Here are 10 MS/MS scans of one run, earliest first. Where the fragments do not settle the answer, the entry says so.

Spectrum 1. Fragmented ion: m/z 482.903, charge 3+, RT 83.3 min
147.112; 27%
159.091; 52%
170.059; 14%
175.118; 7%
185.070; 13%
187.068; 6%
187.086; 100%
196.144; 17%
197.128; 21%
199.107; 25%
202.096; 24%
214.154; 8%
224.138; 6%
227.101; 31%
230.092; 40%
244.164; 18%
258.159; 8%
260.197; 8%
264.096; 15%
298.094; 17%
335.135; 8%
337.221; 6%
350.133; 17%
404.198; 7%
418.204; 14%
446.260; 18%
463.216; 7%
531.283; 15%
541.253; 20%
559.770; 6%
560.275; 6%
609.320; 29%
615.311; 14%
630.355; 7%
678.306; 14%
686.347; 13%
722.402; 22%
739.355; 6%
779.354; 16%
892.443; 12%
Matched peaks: no assignments
Candidates: none found

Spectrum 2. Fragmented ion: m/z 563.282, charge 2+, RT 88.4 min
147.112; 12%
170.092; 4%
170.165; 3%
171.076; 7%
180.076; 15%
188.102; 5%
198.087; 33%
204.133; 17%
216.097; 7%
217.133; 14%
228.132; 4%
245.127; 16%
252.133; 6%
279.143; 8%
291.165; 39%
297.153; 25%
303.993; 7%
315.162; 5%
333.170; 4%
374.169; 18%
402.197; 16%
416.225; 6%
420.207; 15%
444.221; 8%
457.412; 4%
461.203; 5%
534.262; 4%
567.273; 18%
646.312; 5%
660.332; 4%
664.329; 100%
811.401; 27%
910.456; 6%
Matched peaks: no assignments
Candidates: no reliable match

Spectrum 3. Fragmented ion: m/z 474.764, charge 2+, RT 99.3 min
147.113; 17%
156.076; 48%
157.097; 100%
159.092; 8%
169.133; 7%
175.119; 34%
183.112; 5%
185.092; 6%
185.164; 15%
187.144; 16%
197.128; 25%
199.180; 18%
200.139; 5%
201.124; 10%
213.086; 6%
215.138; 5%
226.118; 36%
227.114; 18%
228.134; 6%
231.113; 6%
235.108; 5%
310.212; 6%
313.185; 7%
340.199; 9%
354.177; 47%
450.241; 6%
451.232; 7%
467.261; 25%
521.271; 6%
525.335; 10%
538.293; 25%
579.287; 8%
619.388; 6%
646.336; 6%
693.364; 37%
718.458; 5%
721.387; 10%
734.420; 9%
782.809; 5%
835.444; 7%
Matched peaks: no assignments
Candidates: not identified

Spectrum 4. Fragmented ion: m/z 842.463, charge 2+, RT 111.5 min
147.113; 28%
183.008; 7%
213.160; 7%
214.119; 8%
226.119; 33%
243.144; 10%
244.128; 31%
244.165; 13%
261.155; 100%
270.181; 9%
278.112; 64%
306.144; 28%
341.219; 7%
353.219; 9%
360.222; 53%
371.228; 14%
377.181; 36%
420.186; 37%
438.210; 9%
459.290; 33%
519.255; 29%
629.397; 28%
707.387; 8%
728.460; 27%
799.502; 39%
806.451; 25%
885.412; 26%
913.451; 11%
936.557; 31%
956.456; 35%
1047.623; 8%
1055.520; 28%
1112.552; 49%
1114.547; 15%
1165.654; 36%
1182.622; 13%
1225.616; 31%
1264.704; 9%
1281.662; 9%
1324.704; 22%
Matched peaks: no assignments
Candidates: no reliable match

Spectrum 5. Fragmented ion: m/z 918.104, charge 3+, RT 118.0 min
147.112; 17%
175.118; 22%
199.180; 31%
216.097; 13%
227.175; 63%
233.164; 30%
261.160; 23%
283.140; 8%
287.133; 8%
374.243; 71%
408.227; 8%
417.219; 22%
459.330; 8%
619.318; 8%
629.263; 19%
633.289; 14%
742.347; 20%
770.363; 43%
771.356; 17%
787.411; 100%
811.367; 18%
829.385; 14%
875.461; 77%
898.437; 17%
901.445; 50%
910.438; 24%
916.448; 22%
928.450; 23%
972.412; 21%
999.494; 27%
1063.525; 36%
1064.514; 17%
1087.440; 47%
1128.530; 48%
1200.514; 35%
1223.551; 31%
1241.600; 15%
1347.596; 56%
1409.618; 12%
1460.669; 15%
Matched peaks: no assignments
Candidates: unidentified

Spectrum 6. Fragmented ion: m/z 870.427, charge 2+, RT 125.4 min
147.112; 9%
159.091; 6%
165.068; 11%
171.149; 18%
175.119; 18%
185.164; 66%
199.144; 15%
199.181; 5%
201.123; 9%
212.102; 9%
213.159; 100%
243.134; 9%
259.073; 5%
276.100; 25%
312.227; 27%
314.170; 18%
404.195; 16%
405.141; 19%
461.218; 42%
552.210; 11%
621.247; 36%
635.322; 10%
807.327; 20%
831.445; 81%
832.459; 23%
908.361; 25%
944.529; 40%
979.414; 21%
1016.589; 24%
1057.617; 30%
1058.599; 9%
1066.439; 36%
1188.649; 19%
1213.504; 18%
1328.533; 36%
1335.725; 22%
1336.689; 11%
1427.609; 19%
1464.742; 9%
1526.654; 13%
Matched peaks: no assignments
Candidates: no peptide assigned

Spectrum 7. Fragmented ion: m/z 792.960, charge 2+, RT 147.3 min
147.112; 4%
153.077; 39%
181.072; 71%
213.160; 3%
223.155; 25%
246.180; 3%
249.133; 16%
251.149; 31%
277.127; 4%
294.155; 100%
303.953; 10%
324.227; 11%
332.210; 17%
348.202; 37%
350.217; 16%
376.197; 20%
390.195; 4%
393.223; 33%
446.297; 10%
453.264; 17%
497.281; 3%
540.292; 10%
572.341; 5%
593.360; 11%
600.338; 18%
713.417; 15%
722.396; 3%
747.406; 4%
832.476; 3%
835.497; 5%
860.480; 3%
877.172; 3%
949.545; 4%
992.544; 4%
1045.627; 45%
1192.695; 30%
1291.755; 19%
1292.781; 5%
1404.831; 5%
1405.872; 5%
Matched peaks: no assignments
Candidates: no peptide assigned

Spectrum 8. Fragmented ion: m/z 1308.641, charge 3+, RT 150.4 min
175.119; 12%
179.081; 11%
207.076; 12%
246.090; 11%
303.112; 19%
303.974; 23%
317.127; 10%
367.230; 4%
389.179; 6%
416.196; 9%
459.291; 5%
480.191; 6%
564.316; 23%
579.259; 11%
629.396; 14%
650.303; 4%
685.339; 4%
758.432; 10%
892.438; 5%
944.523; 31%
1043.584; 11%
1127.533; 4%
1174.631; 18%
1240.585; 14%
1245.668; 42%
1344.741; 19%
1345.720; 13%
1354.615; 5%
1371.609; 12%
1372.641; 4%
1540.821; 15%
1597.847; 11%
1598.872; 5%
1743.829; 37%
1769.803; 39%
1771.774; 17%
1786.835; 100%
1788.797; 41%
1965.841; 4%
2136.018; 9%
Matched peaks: no assignments
Candidates: not identified

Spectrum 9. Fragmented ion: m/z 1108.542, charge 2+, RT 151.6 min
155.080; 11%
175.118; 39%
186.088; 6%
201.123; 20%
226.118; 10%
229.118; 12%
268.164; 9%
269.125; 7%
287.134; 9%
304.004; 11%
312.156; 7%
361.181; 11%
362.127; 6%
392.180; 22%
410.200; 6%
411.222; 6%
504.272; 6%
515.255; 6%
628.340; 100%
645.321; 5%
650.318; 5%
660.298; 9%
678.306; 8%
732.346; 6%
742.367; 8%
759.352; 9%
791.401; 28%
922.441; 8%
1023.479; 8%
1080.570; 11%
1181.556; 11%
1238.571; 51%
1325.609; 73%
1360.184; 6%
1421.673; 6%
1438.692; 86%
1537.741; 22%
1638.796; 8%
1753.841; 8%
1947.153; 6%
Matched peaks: no assignments
Candidates: no reliable match

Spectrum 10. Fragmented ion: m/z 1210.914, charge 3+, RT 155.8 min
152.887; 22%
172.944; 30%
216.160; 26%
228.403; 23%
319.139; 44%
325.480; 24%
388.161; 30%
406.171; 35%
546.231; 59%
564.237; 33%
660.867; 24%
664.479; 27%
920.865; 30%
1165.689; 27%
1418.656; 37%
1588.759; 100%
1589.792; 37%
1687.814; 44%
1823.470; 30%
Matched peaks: no assignments
Candidates: not identified

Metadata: The origin of the sample is Homo sapiens. Experimental condition: material: primary meningeal cells; extract: tryptic digest, total proteome. Digestion: trypsin. Mass spectrometer: Q Exactive HF.